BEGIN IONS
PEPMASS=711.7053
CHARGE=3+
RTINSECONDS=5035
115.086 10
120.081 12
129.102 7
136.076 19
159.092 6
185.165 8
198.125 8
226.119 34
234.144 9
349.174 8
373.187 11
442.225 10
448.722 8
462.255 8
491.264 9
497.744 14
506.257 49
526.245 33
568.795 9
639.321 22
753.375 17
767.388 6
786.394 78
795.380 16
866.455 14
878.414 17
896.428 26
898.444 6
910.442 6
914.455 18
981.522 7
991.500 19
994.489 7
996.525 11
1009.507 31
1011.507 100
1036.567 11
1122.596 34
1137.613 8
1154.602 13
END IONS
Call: IVEC[Carbamidomethyl]HGVTLLPQFLGMYR
Posterior probability: 0.90
Molecular formula: C97H153N25O25S2; Theoretical neutral mass: 2132.0911 Da; Mass error: +1.4 ppm; Peptide ends: one end was not made by the enzyme
Annotation: immonium F (120.081), immonium Y (136.076), a(2) (185.165), internal-PQ-CO (198.125), internal-PQ (226.119), internal-PQF (373.187), b(8)^2 (448.722), y(8)-NH3^2 (497.744), y(8)^2 (506.257), y(4) (526.245), y(5) (639.321), a(7) (767.388), y(6) (786.394), b(7) (795.380), b(8)-H2O (878.414), b(8) (896.428), y(7) (914.455), a(9) (981.522), b(9)-H2O (991.500), y(8)-NH3 (994.489), b(9) (1009.507), y(8) (1011.507), b(10) (1122.596)

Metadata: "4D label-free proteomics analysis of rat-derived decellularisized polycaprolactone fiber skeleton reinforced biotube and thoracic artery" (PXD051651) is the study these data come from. The biological source of the sample is Rattus norvegicus. The study profiles the proteins in two decellularized rat-derived scaffolds to judge their capacity to induce vascular regeneration as vascular grafts. It compares a decellularized polycaprolactone fiber skeleton reinforced biotube with decellularized thoracic artery using label-free proteomics. Experimental condition: material: decellularized polycaprolactone fiber reinforced biotube. The enzyme used for digestion was trypsin. The mass spectrometer used was Orbitrap Fusion, with HCD as the fragmentation method.